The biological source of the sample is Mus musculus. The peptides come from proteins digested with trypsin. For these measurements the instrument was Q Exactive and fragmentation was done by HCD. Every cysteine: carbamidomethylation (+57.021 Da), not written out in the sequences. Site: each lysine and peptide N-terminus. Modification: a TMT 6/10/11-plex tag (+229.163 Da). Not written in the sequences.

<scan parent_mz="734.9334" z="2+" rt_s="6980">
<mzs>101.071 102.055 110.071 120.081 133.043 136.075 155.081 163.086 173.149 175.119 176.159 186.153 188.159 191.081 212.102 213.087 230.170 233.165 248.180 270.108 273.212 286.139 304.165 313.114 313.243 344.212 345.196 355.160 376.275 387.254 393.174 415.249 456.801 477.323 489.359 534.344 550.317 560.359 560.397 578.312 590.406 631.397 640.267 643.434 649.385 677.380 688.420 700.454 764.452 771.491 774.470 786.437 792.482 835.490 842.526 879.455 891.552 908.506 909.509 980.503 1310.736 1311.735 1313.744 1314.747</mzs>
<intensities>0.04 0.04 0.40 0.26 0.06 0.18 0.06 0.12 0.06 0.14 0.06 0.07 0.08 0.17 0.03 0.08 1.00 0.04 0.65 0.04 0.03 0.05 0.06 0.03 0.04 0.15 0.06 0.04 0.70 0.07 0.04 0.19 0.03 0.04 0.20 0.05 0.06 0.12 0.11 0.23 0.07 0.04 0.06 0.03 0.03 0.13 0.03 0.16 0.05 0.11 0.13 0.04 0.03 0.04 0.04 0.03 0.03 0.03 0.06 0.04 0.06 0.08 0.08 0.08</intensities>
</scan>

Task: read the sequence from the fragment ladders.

Precursor neutral mass is 1467.852 Da (m/z 734.9334, charge state 2+).

y ladder, read from the C-terminal end, beginning with water plus a proton (19.018):
y1 376.275: +357.257 = K(+229.16)
y2 489.359: +113.084 = L/I
y3 590.406: +101.047 = T
y? 792.482: +202.076 = a gap (could be A + M, or D + S, or T + T, in either order)
y? 891.552: +99.070 = V
Going from the last y ion to the whole peptide (MH+): 577.31 = an open gap

The b-ion series, read from the N-terminus, with a start of 1.007 (one proton):
b1 344.212: +343.205 = N with the terminal +229.16
b2 415.249: +71.037 = A
b3 578.312: +163.063 = Y
b4 677.380: +99.068 = V
b? 879.455: +202.075 = a gap (could be A + M, or D + S, in either order)
b? 980.503: +101.048 = T
Subtracting water and the last b ion from MH+: 470.35 = a gap (could be K(+229.16) + L/I, in either order)

Reading, N- to C-terminus: NAYV[gap 202.075]TLK (unresolved stretches are given as masses). L = Leu or Ile.

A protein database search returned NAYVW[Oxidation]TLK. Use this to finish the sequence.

202.075: W[Oxidation], 202.074 by calculation
Whole peptide: calculated 1467.849 Da, measured 1467.852.

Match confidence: strong
Fragment annotation: y1+ (376.275); y2+ (489.359); y3+ (590.406); y4+ (792.482); y5+ (891.552); b1+ (344.212); b2+ (415.249); b3+ (578.312); b4+ (677.380); b5+ (879.455); b6+ (980.503); y4-H2O+ (774.470); a2+ (387.254); a3+ (550.317); a4+ (649.385); Y immonium (136.075); tag ion (230.170)